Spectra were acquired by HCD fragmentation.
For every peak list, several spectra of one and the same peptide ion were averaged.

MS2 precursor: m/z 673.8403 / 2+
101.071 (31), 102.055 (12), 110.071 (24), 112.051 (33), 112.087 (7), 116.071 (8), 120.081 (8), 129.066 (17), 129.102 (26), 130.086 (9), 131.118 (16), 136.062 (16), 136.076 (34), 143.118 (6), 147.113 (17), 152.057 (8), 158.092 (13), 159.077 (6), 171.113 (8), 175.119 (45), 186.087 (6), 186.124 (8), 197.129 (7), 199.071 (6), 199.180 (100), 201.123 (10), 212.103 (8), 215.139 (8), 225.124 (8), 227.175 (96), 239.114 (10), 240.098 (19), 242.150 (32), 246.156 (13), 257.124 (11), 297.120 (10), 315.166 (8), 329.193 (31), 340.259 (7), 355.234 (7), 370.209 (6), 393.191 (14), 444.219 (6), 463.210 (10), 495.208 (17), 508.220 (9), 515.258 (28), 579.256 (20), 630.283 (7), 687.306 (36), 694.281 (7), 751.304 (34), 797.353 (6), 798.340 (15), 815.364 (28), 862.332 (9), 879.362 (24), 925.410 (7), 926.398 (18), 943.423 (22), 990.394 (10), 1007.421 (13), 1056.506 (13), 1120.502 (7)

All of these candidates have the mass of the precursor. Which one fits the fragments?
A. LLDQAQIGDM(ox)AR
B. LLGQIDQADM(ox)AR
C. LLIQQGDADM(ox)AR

Answer: C

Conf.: 99%
Peak annotations: 101.07 imm Q | 112.09 imm R-NH3 | 158.09 y(1)-NH3 | 175.12 y(1) | 199.18 a(2) | 227.18 b(2) | 246.16 y(2) | 329.19 y(3)-CH4SO | 340.26 b(3) | 355.23 int LIQ | 370.21 int IQQ | 393.19 y(3) | 444.22 y(4)-CH4SO | 495.21 y(9)-H2O 2+ | 508.22 y(4) | 515.26 y(5)-CH4SO | 579.26 y(5) | 630.28 y(6)-CH4SO | 687.31 y(7)-CH4SO | 694.28 y(6) | 751.30 y(7) | 815.36 y(8)-CH4SO | 862.33 y(8)-NH3 | 879.36 y(8) | 943.42 y(9)-CH4SO | 990.39 y(9)-NH3 | 1007.42 y(9) | 1056.51 y(10)-CH4SO | 1120.50 y(10)